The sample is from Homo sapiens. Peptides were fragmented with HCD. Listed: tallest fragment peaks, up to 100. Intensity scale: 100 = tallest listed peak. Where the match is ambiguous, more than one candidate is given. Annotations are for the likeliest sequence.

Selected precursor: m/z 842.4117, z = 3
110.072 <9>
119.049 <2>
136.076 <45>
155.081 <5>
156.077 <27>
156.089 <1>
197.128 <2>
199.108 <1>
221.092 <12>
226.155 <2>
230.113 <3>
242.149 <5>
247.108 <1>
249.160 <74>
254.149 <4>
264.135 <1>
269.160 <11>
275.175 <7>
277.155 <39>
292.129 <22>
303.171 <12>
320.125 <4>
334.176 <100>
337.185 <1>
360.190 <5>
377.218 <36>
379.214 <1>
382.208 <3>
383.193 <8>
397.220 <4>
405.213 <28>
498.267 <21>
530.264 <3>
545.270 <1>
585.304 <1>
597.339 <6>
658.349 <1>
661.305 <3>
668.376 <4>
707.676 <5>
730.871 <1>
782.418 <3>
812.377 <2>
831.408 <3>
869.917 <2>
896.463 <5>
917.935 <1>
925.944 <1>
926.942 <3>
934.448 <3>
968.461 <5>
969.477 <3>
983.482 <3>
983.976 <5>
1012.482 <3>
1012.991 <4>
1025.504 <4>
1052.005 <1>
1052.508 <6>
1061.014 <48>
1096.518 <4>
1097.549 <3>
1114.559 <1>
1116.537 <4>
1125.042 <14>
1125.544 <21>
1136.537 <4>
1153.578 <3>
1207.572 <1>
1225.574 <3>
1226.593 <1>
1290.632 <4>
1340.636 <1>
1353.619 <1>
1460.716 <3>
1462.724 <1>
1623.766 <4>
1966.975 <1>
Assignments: 156.077 (y1), 269.160 (y2), 397.220 (y3), 498.267 (y4), 597.339 (y5), 668.376 (y6), 782.418 (y7), 896.463 (y8), 1025.504 (y9), 1153.578 (y10), 1290.632 (y11), 1460.716 (y13), 730.871 (y13++), 869.917 (y15++), 1966.975 (y17), 983.976 (y17++), 1012.482 (y18++), 1061.014 (y19++), 1096.518 (y20++), 1125.042 (y21++), 277.155 (b2), 334.176 (b3), 405.213 (b4), 658.349 (b7), 934.448 (b9), 383.193 (y7-NH3++), 1136.537 (y10-NH3), 925.944 (y16-NH3++), 1052.005 (y19-H2O++), 1052.508 (y19-NH3++), 1116.537 (y21-NH3++), 249.160 (a2), 377.218 (a4), 155.081 (internal PG), 221.092 (internal YG), 230.113 (internal TQ), 242.149 (internal QI), 254.149 (internal PGV), 292.129 (internal YGA), 530.264 (internal PGVEF), 661.305 (internal PGVEFM), 110.072 (imm. H), 136.076 (imm. Y), 1012.991 (y18++ M+1), 1125.544 (y21++ M+1)
Peptide: LYGAPGVEFMGLHQENNAVTQIH [near certain]
Calculated mass: 2524.2169 Da
Error: -1.4 ppm
Backbone bonds with an ion: 20 of 22
Protein: LLGL scribble cell polarity complex component 2 (LLGL2, Q6P1M3)
Protein positions: 58-80
Species: Homo sapiens
Observed mass: 2524.213 Da